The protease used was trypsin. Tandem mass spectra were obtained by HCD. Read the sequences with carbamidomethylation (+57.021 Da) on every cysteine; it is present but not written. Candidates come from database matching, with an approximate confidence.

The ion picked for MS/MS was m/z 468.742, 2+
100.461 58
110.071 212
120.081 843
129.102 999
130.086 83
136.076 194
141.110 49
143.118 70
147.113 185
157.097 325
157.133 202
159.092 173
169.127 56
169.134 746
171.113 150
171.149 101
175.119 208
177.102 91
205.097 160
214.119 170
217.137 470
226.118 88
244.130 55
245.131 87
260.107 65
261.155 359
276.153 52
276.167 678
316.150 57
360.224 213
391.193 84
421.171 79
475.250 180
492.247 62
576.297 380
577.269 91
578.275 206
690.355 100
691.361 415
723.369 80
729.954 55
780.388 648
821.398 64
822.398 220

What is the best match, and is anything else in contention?
(carb)-LGFTDVNK
Confidence: 90%
Could also be: none

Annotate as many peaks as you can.
129.102 [a1], 120.081 [imm F], 780.388 [y7], 576.297 [y5], 261.155 [y2], 157.097 [b1], 360.224 [y3], 147.113 [y1], 475.250 [y4], 214.119 [b2], 205.097 [int GF], 177.102 [int GF-CO], 130.086 [y1-NH3], 723.369 [y6], 421.171 [int GFTD], 316.150 [int TDV], 244.130 [y2-NH3]